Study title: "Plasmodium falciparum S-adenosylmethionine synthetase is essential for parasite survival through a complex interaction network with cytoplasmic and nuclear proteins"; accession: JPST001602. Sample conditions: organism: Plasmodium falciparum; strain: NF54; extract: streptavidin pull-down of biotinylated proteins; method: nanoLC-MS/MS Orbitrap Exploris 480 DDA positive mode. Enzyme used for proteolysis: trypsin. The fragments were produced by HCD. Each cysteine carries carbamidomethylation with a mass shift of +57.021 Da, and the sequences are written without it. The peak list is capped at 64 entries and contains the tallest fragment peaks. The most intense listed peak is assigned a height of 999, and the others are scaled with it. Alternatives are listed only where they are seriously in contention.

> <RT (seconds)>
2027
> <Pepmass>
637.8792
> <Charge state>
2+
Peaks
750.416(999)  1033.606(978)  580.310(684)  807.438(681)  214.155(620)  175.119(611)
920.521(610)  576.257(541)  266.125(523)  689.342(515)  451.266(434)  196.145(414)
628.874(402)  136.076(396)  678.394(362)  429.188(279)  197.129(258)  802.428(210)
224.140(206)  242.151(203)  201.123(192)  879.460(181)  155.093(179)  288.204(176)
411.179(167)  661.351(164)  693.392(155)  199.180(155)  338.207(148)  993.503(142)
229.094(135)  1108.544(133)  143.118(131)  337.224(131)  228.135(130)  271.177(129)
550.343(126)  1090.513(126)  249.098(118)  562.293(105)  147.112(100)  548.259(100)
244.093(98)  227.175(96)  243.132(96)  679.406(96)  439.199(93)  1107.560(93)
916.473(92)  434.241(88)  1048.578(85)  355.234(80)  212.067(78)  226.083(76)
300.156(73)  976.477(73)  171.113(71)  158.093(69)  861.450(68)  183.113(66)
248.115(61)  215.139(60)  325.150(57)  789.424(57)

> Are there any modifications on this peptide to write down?
No, none.

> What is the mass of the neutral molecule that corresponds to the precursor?
The m/z less the proton mass (1.00728), all multiplied by 2, is 1273.744 Da.

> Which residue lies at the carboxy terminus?
That is arginine (R).

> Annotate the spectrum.
175.119 y1 +R; 288.204 y2 +I; 451.266 y3 +Y; 678.394 y5 +QV; 807.438 y6 +E; 920.521 y7 +L; 1033.606 y8 +L; 242.151 b2 +QI; 355.234 b3 +L; 158.093 y1-NH3; 271.177 y2-NH3; 434.241 y3-NH3; 789.424 y6-H2O; 224.140 b2-H2O; 337.224 b3-H2O; 338.207 b3-NH3; 214.155 a2; 628.874 prec-H2O(2+); 199.180 IL-CO internal; 215.139 LE-CO internal; 227.175 IL internal; 228.135 QV internal; 243.132 LE internal; 136.076 imm Y

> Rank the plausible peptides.
QILLEQVYIR, probability 99%
Probably mixed in: HQYFILNNEGIEYLR (3+, m/z 636.99): 266.125 b2; 429.188 b3; 576.257 b4; 580.310 y4; 689.342 b5; 693.392 y5; 750.416 y6; 802.428 b6; 879.460 y7; 916.473 b7; 993.503 y8